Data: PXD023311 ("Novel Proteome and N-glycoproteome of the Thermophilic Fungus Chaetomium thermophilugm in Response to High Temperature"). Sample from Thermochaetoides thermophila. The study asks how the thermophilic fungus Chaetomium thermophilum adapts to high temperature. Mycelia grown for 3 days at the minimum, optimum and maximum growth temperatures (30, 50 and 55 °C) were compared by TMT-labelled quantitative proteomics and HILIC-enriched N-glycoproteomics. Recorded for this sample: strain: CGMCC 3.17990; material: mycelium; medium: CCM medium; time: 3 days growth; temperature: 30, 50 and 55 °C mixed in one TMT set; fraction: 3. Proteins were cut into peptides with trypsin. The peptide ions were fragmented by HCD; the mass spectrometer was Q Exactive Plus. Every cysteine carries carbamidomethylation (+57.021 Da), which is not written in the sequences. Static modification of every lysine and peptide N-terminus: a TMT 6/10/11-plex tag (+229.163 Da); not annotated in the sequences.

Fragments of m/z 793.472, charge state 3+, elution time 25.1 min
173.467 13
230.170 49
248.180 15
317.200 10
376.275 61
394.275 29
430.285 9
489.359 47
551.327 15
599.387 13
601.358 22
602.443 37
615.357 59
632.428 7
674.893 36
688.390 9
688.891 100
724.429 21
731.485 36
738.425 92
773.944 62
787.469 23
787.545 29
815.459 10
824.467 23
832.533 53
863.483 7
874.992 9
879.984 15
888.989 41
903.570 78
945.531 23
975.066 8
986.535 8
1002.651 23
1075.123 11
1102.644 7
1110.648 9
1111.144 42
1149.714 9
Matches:
1) SLKPGCQFVATEIIK (prob. 99%)
Modified residues: only the fixed ones | Cleavages seen: 12 of 14 | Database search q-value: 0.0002 | Species: Chaetomium thermophilum | Observed mass: 2377.394 Da
Fragment annotation: 230.170: tag ion; 317.200: b1; 376.275: y1; 394.275: b3^2; 430.285: b2; 489.359: y2; 551.327: b6^2; 602.443: y3; 615.357: b7^2; 688.891: b8^2; 731.485: y4; 738.425: b9^2; 773.944: b10^2; 787.469: p-H2O^3; 787.545: b3; 815.459: b11-H2O^2; 824.467: b11^2; 832.533: y5; 879.984: b12-H2O^2; 888.989: b12^2; 903.570: y6; 945.531: b13^2; 975.066: y13^2; 1149.714: y8